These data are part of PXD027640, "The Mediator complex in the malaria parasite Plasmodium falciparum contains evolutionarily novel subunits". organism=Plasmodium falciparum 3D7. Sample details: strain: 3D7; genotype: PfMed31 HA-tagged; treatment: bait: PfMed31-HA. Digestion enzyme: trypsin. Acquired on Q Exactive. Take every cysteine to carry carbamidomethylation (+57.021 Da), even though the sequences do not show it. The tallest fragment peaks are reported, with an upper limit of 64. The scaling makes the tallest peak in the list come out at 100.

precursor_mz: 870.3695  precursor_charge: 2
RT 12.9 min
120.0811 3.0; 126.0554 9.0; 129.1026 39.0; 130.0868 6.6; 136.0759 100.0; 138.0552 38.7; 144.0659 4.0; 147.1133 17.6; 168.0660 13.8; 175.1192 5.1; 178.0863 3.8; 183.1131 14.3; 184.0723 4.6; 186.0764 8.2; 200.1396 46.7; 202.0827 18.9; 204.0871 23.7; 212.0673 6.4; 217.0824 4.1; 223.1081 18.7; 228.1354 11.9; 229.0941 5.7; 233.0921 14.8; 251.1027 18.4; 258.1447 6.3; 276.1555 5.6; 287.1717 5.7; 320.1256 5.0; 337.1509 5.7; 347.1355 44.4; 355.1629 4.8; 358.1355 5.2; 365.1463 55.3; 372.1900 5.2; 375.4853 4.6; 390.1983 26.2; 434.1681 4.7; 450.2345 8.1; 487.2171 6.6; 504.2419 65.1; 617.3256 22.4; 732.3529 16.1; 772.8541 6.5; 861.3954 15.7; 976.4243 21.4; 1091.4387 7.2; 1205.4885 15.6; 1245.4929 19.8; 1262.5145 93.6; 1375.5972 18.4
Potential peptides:
- YSNIGNDDEDINNEK (confidence 99%)
Mods: none
Precursor error: -2.2 ppm
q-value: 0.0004
Order taken from the database: Y1-S2, N6-D7
Matched peaks:
120.0811 3.0 ?; 126.0554 9.0 ?; 129.1026 39.0 y1-H2O; 130.0868 6.6 y1-NH3; 136.0759 100.0 imm. Y; 138.0552 38.7 ?; 144.0659 4.0 ?; 147.1133 17.6 y1; 168.0660 13.8 ?; 175.1192 5.1 ?; 178.0863 3.8 ?; 183.1131 14.3 ?; 184.0723 4.6 internal SN-H2O; 186.0764 8.2 ?; 200.1396 46.7 internal NI-CO; 202.0827 18.9 internal SN; 204.0871 23.7 ?; 212.0673 6.4 ?; 217.0824 4.1 ?; 223.1081 18.7 a2; 228.1354 11.9 internal NI; 229.0941 5.7 internal NN; 233.0921 14.8 b2-H2O; 251.1027 18.4 b2; 258.1447 6.3 y2-H2O; 276.1555 5.6 y2; 287.1717 5.7 ?; 320.1256 5.0 ?; 337.1509 5.7 a3; 347.1355 44.4 b3-H2O; 355.1629 4.8 ?; 358.1355 5.2 internal NNE; 365.1463 55.3 b3; 372.1900 5.2 y3-H2O; 375.4853 4.6 ?; 390.1983 26.2 y3; 434.1681 4.7 ?; 450.2345 8.1 ?; 487.2171 6.6 y4-NH3; 504.2419 65.1 y4; 617.3256 22.4 y5; 732.3529 16.1 y6; 772.8541 6.5 ?; 861.3954 15.7 y7; 976.4243 21.4 y8; 1091.4387 7.2 ?; 1205.4885 15.6 y10; 1245.4929 19.8 y11-NH3; 1262.5145 93.6 y11; 1375.5972 18.4 y12